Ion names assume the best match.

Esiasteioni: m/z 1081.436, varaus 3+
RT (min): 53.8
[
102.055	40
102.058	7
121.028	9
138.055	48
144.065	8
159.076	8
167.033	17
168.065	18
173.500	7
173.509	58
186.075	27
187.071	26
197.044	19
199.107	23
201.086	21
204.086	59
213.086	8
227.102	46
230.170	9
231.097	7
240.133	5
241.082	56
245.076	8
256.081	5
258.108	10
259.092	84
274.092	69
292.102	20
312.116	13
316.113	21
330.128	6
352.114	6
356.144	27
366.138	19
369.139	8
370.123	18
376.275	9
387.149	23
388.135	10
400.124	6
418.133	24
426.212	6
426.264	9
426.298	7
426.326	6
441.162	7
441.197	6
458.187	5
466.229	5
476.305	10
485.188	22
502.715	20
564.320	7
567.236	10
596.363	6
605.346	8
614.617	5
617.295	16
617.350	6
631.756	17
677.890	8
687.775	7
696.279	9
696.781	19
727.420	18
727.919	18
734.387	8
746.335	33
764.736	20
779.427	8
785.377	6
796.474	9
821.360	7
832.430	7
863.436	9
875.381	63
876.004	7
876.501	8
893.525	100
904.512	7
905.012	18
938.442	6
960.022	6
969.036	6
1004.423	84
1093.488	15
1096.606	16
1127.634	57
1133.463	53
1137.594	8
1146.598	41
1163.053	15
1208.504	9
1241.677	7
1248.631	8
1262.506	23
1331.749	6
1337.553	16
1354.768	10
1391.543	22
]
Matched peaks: 476.305 b(2), 605.346 b(3), 734.387 b(4), 863.436 b(5), 1093.488 b(7), 1208.504 b(8), 1337.553 b(9), 102.055 imm(E), 230.170 intact tag
Top hit: (tmt)-FVEEEDDDEEEEEENLDDQDEQGNL - tentative
Observed mass: 3241.286 Da

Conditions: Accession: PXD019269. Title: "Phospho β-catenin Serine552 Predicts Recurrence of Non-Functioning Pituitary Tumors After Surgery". Derived from Homo sapiens. Experimental condition: material: pituitary tumour tissue; clinical group: non-functioning pituitary tumour; extract: TiO2 phosphopeptide enrichment; tmt channels: non-invasive/non-recurrent (126), invasive (127, 129), recurrent (130); fraction: bRPLC fraction 2. The proteins had been digested by trypsin. Note that the data were acquired on LTQ Orbitrap with HCD fragmentation.